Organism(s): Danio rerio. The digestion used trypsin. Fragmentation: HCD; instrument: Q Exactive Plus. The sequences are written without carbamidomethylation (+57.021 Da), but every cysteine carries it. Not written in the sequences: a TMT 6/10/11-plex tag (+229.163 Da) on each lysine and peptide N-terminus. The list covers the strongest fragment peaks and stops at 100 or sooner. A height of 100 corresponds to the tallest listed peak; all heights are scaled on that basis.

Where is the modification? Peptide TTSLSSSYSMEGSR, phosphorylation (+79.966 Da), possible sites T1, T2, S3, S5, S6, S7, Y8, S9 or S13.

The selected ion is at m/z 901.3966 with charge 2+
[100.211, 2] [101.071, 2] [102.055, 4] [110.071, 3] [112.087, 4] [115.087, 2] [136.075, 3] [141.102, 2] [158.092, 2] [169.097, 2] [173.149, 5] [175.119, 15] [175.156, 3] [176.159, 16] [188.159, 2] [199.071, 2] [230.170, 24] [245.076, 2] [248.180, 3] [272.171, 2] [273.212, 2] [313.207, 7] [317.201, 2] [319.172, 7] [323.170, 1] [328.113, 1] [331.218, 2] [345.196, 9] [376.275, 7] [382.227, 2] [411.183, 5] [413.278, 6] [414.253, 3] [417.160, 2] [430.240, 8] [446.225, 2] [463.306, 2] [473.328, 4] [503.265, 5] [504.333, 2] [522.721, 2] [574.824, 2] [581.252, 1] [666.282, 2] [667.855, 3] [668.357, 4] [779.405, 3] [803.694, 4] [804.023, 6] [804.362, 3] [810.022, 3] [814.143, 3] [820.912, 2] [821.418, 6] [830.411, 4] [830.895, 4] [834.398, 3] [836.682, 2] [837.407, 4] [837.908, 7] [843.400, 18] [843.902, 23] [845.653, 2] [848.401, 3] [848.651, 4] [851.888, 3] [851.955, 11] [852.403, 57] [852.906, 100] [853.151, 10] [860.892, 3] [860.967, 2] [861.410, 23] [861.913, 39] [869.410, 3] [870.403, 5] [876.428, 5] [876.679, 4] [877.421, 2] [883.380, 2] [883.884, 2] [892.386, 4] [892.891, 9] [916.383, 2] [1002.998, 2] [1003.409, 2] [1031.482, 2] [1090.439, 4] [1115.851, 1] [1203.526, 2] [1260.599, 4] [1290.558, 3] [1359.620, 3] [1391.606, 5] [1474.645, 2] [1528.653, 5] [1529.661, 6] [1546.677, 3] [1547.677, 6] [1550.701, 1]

The answer is T1, corresponding to T[+79.9663]TSLSSSYSMEGSR. There is a fit between b1 at 411.183 and y13 at 1391.606 and T1, and none between b1 at 411.183 and y13 at 1391.606 and T2. The fragment evidence, b1 at 411.183, y12 at 1290.558 and y13 at 1391.606, agrees with T1 but not with S3. The observation of b1 at 411.183, y10 at 1090.439 and y13 at 1391.606 is consistent with T1 and inconsistent with S5.

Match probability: 98%
Matched peaks:
- 102.055: immonium E
- 112.087: immonium R-NH3
- 136.075: immonium Y
- 158.092: y1-NH3
- 175.119: y1
- 230.170: tag ion
- 319.172: y3
- 411.183: b1
- 414.253: b2-H3PO4
- 581.252: b3-H2O
- 666.282: y6
- 852.403: precursor-H3PO4(2+)
- 852.906: precursor-H3PO4(2+) isotope
- 892.386: precursor-H2O(2+)
- 892.891: precursor-NH3(2+)
- 916.383: y8
- 1003.409: y9
- 1090.439: y10
- 1203.526: y11
- 1290.558: y12
- 1391.606: y13